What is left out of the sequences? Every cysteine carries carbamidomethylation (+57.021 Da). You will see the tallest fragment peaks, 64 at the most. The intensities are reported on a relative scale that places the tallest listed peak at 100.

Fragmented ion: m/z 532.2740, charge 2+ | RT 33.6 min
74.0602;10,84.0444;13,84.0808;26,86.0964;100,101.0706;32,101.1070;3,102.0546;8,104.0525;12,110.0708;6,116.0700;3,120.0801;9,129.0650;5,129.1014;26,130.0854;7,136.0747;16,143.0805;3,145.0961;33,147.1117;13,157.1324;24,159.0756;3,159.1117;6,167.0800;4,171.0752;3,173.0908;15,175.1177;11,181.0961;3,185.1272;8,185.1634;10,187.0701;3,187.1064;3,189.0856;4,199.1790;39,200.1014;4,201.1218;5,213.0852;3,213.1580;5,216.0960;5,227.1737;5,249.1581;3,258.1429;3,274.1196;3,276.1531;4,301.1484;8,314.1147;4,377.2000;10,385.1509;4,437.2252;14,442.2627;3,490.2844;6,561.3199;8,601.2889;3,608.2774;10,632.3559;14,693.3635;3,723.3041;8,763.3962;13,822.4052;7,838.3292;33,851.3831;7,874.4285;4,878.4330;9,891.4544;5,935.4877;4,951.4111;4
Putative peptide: TAQMAALTEK
Probability: 99%
Other possibilities: none
Formula: C44H78N12O16S
Monoisotopic mass: 1062.5379 Da
Intensity explained: 63%
Cleavages seen: 8 of 9
Protein: Stathmin (STMN1, A0A671W6H9)
Position in protein: 114-123
Stretches of unproven order: T1-A2
Peak assignments: 86.0964 L/I immonium | 145.0961 a2+ | 101.0706 Q immonium | 129.1014 y1-H2O+ | 84.0808 K-NH3 immonium | 157.1324 int. AL-CO | 173.0908 b2+ | 437.2252 y8-H2O++ | 632.3559 y6+ | 147.1117 y1+ | 84.0444 E-H2O immonium | 763.3962 y7+ | 104.0525 M immonium | 377.2000 y3+ | 74.0602 a1+ | 102.0546 E immonium | 185.1272 int. AL | 301.1484 b3+ | 561.3199 y5+ | 130.0854 y1-NH3+ | 490.2844 y4+ | 891.4544 y8+ | 200.1014 int. AQ | 276.1531 y2+ | 874.4285 y8-NH3+ | 101.1070 K immonium | 258.1429 y2-H2O+ | 143.0805 int. AA | 274.1196 int. MAA
Likely co-fragmented peptide: LIDDTNMSR, charge 2, m/z 532.76; its peaks: 175.1177 y1+ | 227.1737 b2+ | 608.2774 y5+ | 723.3041 y6+ | 838.3292 y7+ | 951.4111 y8+

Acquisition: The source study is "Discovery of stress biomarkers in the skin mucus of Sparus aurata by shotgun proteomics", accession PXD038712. Source species: Sparus aurata. Sample conditions: material: skin mucus; treatment: repeated net-handling. The proteins were cleaved with trypsin. Spectrometer: Q Exactive.